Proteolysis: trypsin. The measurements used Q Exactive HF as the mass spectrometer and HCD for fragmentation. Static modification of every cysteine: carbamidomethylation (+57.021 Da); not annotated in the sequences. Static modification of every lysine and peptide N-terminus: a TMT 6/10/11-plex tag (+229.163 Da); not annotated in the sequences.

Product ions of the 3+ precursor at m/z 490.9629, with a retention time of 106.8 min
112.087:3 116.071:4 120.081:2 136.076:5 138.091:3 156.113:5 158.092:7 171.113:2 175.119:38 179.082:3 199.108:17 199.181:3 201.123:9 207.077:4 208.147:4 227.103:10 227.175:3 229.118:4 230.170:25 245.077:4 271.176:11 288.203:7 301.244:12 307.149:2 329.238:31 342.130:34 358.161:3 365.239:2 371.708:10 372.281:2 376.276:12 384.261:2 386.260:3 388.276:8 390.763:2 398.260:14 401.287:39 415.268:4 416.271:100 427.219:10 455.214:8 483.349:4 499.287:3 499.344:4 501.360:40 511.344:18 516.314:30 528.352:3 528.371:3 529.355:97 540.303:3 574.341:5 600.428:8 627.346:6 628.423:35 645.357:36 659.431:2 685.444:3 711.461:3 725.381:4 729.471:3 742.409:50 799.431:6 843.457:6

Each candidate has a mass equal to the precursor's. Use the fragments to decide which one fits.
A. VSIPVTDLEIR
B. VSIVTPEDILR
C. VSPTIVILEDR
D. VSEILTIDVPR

B fits best. Series b and y, matched ions: 6 for A, 13 for B, 4 for C and 3 for D.

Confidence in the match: 0.99
Marked peaks: 112.087 is imm(R-NH3), 158.092 is y1-NH3, 171.113 is TP-CO internal, 175.119 is y1, 199.108 is TP internal, 199.181 is IL-CO internal, 201.123 is SI internal, 227.103 is PE internal, 227.175 is IL internal, 229.118 is DI internal, 230.170 is cleaved tag, 245.077 is ED internal, 271.176 is y2-NH3, 288.203 is y2, 301.244 is a1, 329.238 is b1, 342.130 is PED internal, 358.161 is EDI internal, 371.708 is y6++, 384.261 is y3-NH3, 388.276 is a2, 398.260 is b2-H2O, 401.287 is y3, 416.271 is b2, 427.219 is VTPE internal, 455.214 is PEDI internal, 499.287 is y4-NH3, 501.360 is a3, 511.344 is b3-H2O, 516.314 is y4, 529.355 is b3, 600.428 is a4, 627.346 is y5-H2O, 628.423 is b4, 645.357 is y5, 711.461 is b5-H2O, 725.381 is y6-NH3, 729.471 is b5, 742.409 is y6, 843.457 is y7